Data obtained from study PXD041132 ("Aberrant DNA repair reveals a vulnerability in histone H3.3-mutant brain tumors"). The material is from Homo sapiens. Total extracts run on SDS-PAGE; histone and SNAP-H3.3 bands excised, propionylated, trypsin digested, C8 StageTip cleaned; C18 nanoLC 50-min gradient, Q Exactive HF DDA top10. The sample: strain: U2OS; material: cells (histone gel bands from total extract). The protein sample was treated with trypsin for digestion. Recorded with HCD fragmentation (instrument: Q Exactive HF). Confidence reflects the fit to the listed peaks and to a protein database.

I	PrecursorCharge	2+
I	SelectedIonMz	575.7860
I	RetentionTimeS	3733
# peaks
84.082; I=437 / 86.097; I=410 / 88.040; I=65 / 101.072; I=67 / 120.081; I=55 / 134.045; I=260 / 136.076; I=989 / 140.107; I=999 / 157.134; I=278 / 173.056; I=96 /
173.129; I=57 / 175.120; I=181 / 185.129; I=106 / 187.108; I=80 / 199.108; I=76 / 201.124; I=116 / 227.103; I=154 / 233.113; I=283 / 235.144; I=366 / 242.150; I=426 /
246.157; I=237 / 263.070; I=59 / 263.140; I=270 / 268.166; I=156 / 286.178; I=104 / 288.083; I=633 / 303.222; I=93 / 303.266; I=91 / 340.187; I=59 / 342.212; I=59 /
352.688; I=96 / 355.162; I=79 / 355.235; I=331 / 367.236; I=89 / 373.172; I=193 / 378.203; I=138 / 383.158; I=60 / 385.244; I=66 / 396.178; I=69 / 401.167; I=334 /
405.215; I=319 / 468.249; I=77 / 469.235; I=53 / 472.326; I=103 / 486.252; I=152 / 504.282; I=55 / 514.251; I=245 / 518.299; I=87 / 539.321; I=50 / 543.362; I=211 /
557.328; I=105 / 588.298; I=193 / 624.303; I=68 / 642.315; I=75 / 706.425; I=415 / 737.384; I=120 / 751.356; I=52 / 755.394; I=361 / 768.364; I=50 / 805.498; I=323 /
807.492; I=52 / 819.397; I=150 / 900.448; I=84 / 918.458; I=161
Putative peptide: DGDILGK[Propionyl]YVD (strong, 90%)
Precursor mass error: +1.8 ppm | Matched intensity: 43% | Cleavages seen: 7 of 9 | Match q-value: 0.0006 | Source protein: 10 kDa heat shock protein, mitochondrial (HSPE1, P61604) | Residues: 93-102 | Species: Homo sapiens | Observed mass: 1149.557 Da
Fragment assignments: immonium L/I at 86.097; a1 at 88.040; y1 at 134.045; immonium Y at 136.076; b2 at 173.056; y2 at 233.113; b3 at 288.083; internal LGK[Propionyl] at 355.235; a4 at 373.172; b7²⁺ at 378.203; b4-H2O at 383.158; y3 at 396.178; b4 at 401.167; internal GK[Propionyl]Y at 405.215; internal GK[Propionyl]YV at 504.282; b5 at 514.251; internal LGK[Propionyl]Y at 518.299; b7-H2O at 737.384; b7 at 755.394; b8-H2O at 900.448; b8 at 918.458